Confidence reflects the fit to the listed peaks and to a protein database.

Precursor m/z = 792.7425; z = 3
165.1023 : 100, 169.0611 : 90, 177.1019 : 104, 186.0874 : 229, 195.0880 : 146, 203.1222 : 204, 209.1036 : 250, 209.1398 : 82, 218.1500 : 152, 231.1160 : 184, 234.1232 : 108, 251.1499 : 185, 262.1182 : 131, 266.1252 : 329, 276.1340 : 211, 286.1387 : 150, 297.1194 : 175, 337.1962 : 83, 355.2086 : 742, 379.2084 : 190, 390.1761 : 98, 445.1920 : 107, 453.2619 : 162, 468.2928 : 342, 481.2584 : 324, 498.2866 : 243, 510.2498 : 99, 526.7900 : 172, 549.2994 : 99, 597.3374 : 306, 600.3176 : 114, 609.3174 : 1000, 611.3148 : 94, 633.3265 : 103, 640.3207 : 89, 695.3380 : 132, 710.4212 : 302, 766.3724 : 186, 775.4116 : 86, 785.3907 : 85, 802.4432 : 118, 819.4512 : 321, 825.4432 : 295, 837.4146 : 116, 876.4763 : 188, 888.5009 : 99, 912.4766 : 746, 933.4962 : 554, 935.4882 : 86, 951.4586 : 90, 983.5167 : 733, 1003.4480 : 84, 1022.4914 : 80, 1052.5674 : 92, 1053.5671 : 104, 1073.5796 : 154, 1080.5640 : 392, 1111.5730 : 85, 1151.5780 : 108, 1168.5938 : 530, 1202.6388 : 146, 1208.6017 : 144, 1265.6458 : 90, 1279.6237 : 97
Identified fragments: y2 = 218.1500, y3 = 355.2086, y4 = 468.2928, y5 = 597.3374, y6 = 710.4212, y7 = 825.4432, y8 = 912.4766, y9 = 983.5167, y10 = 1111.5730, y11 = 1168.5938, b2 = 231.1160, b4 = 481.2584, b5 = 609.3174, b7 = 819.4512, b8 = 876.4763, b9 = 933.4962, b10 = 1080.5640, b12 = 1265.6458, b12(2+) = 633.3265, y3-H2O = 337.1962, y11-NH3 = 1151.5780, y12-NH3 = 1279.6237, y12-NH3(2+) = 640.3207, a2 = 203.1222, a4 = 453.2619, a10 = 1052.5674, internal QG = 186.0874, internal HA = 209.1036, internal IH = 251.1499, internal GGF = 262.1182, internal HQ = 266.1252, internal FQ = 276.1340, internal IHQ = 379.2084, internal GGFQ = 390.1761, internal SDIE = 445.1920, internal MIHQ = 510.2498, internal PLGGFQ = 600.3176, a10+i = 1053.5671
Proposed peptide: VMIHQPLGGFQGQASDIEIHAK
Confidence in the match: almost certain
Not ruled out: none in contention
PTMs: none | Molecular formula: C105H166N30O31S | Precursor error: +0.0 ppm | Measured neutral mass: 2375.206 Da | Stretches of unproven order: V1-M2, I3-H4, P6-L7, A21-K22

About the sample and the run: Proteins were digested with trypsin. MS used: Q Exactive.